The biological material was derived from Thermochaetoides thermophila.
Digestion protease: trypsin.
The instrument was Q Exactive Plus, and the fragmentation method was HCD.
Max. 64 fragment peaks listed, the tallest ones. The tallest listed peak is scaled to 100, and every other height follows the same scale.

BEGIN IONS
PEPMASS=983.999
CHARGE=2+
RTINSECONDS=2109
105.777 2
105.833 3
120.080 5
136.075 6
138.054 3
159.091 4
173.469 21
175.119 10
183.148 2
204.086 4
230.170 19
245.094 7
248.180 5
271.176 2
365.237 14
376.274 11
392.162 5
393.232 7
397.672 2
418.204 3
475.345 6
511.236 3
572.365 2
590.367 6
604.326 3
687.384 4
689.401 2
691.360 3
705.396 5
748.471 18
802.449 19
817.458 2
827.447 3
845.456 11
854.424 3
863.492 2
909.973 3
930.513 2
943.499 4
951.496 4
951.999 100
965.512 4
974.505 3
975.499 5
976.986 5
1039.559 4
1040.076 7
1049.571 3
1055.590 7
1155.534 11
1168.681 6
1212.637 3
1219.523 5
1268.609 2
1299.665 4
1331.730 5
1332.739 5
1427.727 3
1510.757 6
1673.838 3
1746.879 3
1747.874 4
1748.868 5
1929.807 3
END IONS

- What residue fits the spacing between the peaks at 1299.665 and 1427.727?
  The peaks are 128.062 apart, matching glutamine (Q) with residue mass 128.059.

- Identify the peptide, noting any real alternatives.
  (+229.16)-YM(+15.99)QSYWDLFTVLR
Assignment confidence: 0.99

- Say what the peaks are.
  951.999: precursor-CH4SO++; 230.170: whole tag; 748.471: y6; 365.237: a1; 1155.534: b7-CH4SO; 175.119: y1; 393.232: b1; 136.075: Y immonium; 1510.757: y12-CH4SO; 1219.523: b7; 120.080: F immonium; 1299.665: y10; 159.091: W immonium; 854.424: b5-CH4SO; 1427.727: y11; 1049.571: y8; 1212.637: y9; 691.360: b4-CH4SO; 604.326: b3-CH4SO; 1268.609: b8-CH4SO; 271.176: y2-NH3; 863.492: y7

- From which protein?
  Sterol 24-C-methyltransferase (CTHT_0006340, G0RYD9, Chaetomium thermophilum), residues 308 to 320.

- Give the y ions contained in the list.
  y1, y6, y7, y8, y9, y10 and y11.

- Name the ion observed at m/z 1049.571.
  The peak at m/z 1049.571 comes from y8, that is, the last 8 residues (WDLFTVLR), charge 1+.